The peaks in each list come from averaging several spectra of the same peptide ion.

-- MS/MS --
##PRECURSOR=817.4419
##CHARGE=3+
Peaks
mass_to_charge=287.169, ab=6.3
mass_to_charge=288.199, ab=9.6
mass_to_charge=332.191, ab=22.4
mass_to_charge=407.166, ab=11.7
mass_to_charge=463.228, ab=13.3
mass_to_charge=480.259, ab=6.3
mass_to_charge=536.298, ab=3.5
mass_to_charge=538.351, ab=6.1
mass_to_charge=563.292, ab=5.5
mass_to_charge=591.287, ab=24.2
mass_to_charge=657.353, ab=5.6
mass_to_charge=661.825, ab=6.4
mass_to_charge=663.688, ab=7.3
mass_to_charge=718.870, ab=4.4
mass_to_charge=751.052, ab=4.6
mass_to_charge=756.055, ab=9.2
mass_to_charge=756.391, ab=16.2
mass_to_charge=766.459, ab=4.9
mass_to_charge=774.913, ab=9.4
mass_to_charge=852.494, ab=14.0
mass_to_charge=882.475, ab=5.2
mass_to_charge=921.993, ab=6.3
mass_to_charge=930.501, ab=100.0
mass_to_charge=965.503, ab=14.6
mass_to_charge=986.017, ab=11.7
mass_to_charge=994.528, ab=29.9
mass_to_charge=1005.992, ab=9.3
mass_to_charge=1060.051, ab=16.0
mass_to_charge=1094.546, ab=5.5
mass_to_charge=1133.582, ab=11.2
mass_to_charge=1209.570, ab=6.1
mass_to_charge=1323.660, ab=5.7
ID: ALFMQPTLLLLDEPTNHLDLR (confidence 99%)
Elemental formula: C111H180N28O32S; Calculated mass: 2449.3039 Da; Intensity explained: 81%; Bonds covered: 10 of 20
Fragment annotation:
930.501 → y16++
994.528 → y17++
591.287 → b5
332.191 → b3
756.391 → y19+++ isotope
1060.051 → y18++
965.503 → y8
463.228 → b4
407.166 → internal FMQ
986.017 → y17-NH3++
1133.582 → y19++
288.199 → y2
774.913 → y13++
756.055 → y19+++
661.825 → y11++
921.993 → y16-NH3++
538.351 → internal PTLLL
1209.570 → y10
1094.546 → y9
563.292 → a5

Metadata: Source species: Zea mays. Precursors were fragmented using CID.